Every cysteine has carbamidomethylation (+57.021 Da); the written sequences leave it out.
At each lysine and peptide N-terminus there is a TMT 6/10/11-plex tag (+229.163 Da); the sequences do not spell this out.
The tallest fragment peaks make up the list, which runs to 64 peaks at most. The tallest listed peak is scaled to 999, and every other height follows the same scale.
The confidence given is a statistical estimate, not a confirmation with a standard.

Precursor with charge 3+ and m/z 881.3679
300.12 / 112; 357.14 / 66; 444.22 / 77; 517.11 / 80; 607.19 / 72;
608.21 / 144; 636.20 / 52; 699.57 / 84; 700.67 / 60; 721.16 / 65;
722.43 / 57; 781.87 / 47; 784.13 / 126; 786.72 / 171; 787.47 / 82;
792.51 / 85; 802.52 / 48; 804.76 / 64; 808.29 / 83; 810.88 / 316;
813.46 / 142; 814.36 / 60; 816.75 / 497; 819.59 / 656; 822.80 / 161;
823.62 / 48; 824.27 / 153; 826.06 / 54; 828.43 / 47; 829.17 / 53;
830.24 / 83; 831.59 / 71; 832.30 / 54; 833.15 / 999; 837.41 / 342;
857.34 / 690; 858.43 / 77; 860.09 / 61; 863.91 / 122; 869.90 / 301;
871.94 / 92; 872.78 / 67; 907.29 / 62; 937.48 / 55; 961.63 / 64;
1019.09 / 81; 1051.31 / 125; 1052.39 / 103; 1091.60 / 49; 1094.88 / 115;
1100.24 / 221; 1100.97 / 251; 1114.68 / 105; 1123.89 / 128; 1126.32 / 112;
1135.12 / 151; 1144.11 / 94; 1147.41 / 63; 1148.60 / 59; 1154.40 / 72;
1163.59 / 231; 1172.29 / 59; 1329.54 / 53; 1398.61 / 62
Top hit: QGGYSQSNYNS(ph)PGSGQNYSGPPS - 0.55; alternatively QGGYSQSNYNSPGS(ph)GQNYSGPPS - 0.15; alternatively QGGYSQSNYNSPGSGQNY(ph)SGPPS - 0.10; alternatively QGGYSQSNYNSPGSGQNYS(ph)GPPS - 0.05; alternatively another sequence or form - 0.15
Observed mass: 2641.082 Da
Peak identities for the leading candidate:
b13-H2O^2 816.75
b18^2 1100.24
b18-H3PO4^2 or b8 1051.31
b19-H3PO4^2 1094.88
y3 300.12
b11-H3PO4^2 699.57
y6 607.19
y4 357.14
y7 721.16
b16^2 961.63
y12 1147.41
b14-H2O^2 860.09
b5 722.43
b7 937.48

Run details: Sample origin: Homo sapiens. The protease used was trypsin. Setup: Orbitrap Fusion Lumos, CID. Expect fragment mass errors of up to 0.5 m/z.